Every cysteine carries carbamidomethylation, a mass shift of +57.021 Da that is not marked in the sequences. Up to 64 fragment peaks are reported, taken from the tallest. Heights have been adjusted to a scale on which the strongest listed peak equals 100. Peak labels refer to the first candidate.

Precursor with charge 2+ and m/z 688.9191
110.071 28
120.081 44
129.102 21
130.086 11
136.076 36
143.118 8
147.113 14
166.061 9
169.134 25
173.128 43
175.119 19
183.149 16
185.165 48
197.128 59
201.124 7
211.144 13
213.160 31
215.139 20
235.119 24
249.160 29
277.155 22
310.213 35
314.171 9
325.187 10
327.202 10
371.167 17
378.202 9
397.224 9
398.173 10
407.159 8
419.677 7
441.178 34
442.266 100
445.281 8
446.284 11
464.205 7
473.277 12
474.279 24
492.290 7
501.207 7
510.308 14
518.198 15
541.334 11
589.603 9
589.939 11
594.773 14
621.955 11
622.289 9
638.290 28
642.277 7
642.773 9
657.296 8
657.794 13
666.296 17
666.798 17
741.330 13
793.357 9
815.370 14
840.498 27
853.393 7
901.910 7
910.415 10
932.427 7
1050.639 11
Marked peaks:
147.113	y1 +K
442.266	y4 +PPT
541.334	y5 +V
840.498	y7 +WL
1050.639	y9 +PI
213.160	b2 +LV
327.202	b3 +N
129.102	y1-H2O
130.086	y1-NH3
185.165	a2
310.213	internal LVP
325.187	internal NPI
397.224	internal PIW
510.308	internal PIWL
Match: LVNPIWLVPPTK 0.99
Monoisotopic mass: 1375.8228 Da
Share of listed intensity explained: 30%
Bonds covered: 6 of 11
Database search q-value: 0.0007
Order not fixed by the main ion series: L1-V2, P4-I5, W6-L7, P9-T11

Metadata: Origin (species): Bos taurus. Experimental condition: material: rod outer segment membranes. Proteins were proteolysed with trypsin. Instrument: Orbitrap Exploris 480 (fragmentation by HCD).